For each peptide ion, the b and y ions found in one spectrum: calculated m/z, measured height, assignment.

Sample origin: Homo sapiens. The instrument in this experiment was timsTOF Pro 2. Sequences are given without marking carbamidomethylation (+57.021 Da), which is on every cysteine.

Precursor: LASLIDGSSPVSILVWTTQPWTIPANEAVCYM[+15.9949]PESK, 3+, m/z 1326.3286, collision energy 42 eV
460.240(55) [y4]
756.329(100) [y13++]
844.441(35) [b9]
863.395(81) [y15++]
930.370(65) [y7]
1004.961(79) [y17++]
1029.438(50) [y8]
1040.562(55) [b11]
1119.514(45) [y19++]
1170.038(36) [y20++]
1229.518(28) [y10]
1240.678(33) [b13]
1452.831(97) [b15]
1511.651(34) [y13]

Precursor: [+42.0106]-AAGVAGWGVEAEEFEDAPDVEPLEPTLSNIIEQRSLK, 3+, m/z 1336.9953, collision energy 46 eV
242.114(95) [b3]
341.182(44) [b4]
412.219(21) [b5]
469.241(32) [b6]
594.341(45) [y10++]
655.320(74) [b7]
712.341(39) [b8]
749.933(93) [y13++]
760.431(26) [y6]
811.410(30) [b9]
814.454(50) [y14++]
919.523(86) [y16++]
940.452(41) [b10]
984.044(100) [y17++]
1011.489(40) [b11]
1139.618(45) [y20++]
1140.532(43) [b12]
1175.137(43) [y21++]
1269.575(28) [b13]
1297.171(25) [y23++]
1370.706(33) [y24++]
1416.643(27) [b14]
1435.227(85) [y25++]
1599.788(79) [y28++]
1649.322(39) [y29++]

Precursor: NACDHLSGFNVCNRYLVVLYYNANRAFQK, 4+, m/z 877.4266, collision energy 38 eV
422.240(90) [y3]
493.277(80) [y4]
598.204(79) [b5]
711.288(61) [b6]
763.421(94) [y6]
798.320(49) [b7]
834.458(46) [y7]
948.501(39) [y8]
1010.959(100) [b17++]
1060.494(71) [b18++]
1111.564(42) [y9]
1117.036(6) [b19++]
1215.521(46) [b11]

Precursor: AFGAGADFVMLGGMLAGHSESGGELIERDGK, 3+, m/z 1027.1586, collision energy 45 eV
276.134(99) [b3]
347.171(100) [b4]
404.193(66) [b5]
590.257(63) [b7]
604.305(62) [y5]
688.836(88) [y13++]
737.325(94) [b8]
757.366(61) [y14++]
785.876(60) [y15++]
836.394(45) [b9]
943.457(23) [y18++]
967.434(40) [b10]
971.968(62) [y19++]
1000.479(59) [y20++]
1016.537(23) [y9]
1080.518(32) [b11]
1122.541(39) [y22++]
1160.591(44) [y11]
1172.075(66) [y23++]
1245.609(56) [y24++]
1303.107(79) [b27++]
1303.123(59) [y25++]
1338.641(63) [y26++]
1367.152(41) [y27++]
1376.665(47) [y13]
1431.182(26) [y29++]

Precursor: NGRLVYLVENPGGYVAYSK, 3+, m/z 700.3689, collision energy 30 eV
234.145(73) [y2]
441.257(56) [b4]
468.245(61) [y4]
471.240(75) [y9++]
528.261(89) [y10++]
540.325(83) [b5]
567.314(50) [y5]
642.317(100) [y12++]
787.398(8) [y7]
829.925(72) [y15++]
844.420(78) [y8]
941.473(98) [y9]
1055.516(19) [y10]
1184.558(40) [y11]
1283.627(16) [y12]

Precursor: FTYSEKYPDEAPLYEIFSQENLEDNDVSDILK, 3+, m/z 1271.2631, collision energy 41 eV
575.340(89) [y5]
933.442(100) [y16++]
973.957(79) [b16++]
1018.505(71) [y9]
1147.548(53) [y10]
1503.717(41) [y13]
1592.764(57) [y27++]

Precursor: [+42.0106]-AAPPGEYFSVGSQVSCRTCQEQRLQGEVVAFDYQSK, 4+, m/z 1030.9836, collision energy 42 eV
525.267(89) [y4]
565.262(30) [b6]
787.362(100) [y6]
858.399(57) [y7]
957.468(76) [y8]

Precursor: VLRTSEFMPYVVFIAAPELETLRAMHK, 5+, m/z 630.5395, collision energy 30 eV
612.808(68) [b10++]
662.856(100) [y11++]
698.374(77) [y12++]
733.893(48) [y13++]
790.435(67) [y14++]
833.452(71) [b7]
856.482(52) [y7]
863.969(32) [y15++]
913.503(57) [y16++]
964.492(70) [b8]

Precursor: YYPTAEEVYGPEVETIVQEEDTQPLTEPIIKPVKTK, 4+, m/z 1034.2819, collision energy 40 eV
327.134(52) [b2]
512.350(22) [y9++]
525.234(41) [b4]
725.314(72) [b6]
732.463(55) [y13++]
847.017(41) [y15++]
854.357(36) [b7]
953.425(48) [b8]
969.051(38) [y17++]
1023.693(34) [y9]
1033.573(38) [y18++]
1097.602(100) [y19++]
1116.488(27) [b9]
1147.136(58) [y20++]
1173.510(61) [b10]
1254.202(69) [y22++]
1498.674(41) [b13]

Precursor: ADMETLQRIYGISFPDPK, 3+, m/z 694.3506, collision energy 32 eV
244.166(57) [y2]
318.112(50) [b3]
402.219(54) [y7++]
447.154(55) [b4]
456.245(37) [y4]
473.227(51) [b8++]
512.261(57) [y9++]
548.202(32) [b5]
603.314(25) [y5]
639.811(68) [b11++]
646.854(55) [y11++]
661.286(67) [b6]
690.346(24) [y6]
710.883(100) [y12++]
767.425(42) [y13++]
803.430(29) [y7]
817.949(93) [y14++]
860.451(59) [y8]
882.470(81) [y15++]
945.446(35) [b8]
947.990(63) [y16++]
1005.504(34) [y17++]
1023.515(27) [y9]
1058.530(13) [b9]
1136.599(24) [y10]
1221.593(15) [b10]
1391.699(27) [b12]

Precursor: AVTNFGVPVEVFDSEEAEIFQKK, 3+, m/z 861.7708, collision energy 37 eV
272.160(72) [b3]
386.203(69) [b4]
533.272(22) [b5]
590.293(40) [b6]
689.362(30) [b7]
863.499(54) [y7]
947.975(100) [y16++]
997.509(44) [y17++]
1026.020(77) [y18++]
1099.554(60) [y19++]
1156.576(70) [y20++]
1207.100(56) [y21++]
1260.662(36) [b12]

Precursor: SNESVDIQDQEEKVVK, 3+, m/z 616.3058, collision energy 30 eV
331.125(30) [b3]
430.248(57) [y7++]
473.345(41) [y4]
551.791(61) [y9++]
602.387(36) [y5]
608.333(60) [y10++]
665.846(100) [y11++]
715.380(93) [y12++]
758.896(38) [y13++]
823.418(40) [y14++]
859.488(21) [y7]
974.515(50) [y8]
1102.574(23) [y9]

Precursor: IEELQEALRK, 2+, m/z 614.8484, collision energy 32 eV
372.177(84) [b3]
487.335(36) [y4]
616.378(100) [y5]
744.436(27) [y6]
986.563(60) [y8]
1082.584(50) [b9]

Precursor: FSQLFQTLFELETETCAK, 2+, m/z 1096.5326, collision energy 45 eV
363.166(52) [b3]
378.181(7) [y3]
476.250(100) [b4]
479.228(35) [y4]
608.271(43) [y5]
623.319(39) [b5]
709.319(26) [y6]
751.377(72) [b6]
838.361(46) [y7]
852.425(53) [b7]
951.445(52) [y8]
965.509(34) [b8]
1080.488(50) [y9]
1112.578(34) [b9]
1227.556(49) [y10]
1241.620(35) [b10]
1340.640(16) [y11]
1354.704(53) [b11]
1441.688(38) [y12]
1483.747(29) [b12]
1584.794(15) [b13]